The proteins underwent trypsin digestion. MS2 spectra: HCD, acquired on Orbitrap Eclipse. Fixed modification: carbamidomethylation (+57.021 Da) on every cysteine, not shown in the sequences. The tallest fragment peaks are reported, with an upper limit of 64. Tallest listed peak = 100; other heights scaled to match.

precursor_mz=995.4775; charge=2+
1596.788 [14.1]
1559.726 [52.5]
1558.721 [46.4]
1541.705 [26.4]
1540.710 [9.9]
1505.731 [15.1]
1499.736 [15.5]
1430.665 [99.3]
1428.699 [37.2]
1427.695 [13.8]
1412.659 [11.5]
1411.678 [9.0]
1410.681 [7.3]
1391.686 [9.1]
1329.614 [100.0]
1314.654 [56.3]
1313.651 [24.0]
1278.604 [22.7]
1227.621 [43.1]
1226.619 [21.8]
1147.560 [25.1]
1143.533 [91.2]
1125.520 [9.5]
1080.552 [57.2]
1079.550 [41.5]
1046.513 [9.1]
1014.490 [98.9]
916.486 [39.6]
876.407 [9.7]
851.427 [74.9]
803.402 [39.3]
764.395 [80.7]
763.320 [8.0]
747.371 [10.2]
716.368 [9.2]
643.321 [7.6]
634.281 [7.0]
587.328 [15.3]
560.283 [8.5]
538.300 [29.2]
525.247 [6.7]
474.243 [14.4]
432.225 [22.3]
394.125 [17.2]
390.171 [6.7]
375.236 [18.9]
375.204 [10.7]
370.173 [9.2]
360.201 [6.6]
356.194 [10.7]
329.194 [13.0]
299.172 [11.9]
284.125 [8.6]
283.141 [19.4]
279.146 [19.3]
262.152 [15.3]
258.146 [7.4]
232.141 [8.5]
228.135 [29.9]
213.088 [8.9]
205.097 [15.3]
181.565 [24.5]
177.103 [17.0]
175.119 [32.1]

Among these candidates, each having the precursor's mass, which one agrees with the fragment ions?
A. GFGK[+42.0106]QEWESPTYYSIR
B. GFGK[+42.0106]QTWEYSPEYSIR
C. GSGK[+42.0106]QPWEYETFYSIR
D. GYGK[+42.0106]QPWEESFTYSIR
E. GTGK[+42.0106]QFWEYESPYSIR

Pick B, GFGK[+42.0106]QTWEYSPEYSIR. Matching b and y ions: 8 for A, 13 for B, 3 for C, 3 for D and 7 for E.

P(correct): 99%
Assigned peaks: 175.12 y1; 177.10 a2; 205.10 b2; 228.14 int(GK[+42.0106]); 299.17 int(K[+42.0106]Q); 356.19 int(GK[+42.0106]Q); 375.20 int(FGK[+42.0106]); 375.24 y3; 432.23 b4; 538.30 y4; 560.28 b5; 643.32 b6-H2O; 747.37 y6-NH3; 764.40 y6; 851.43 y7; 1014.49 y8; 1125.52 y9-H2O; 1143.53 y9; 1329.61 y10; 1412.66 y11-H2O; 1430.67 y11; 1540.71 y12-H2O; 1541.71 y12-NH3; 1558.72 y12; 1559.73 y12 iso1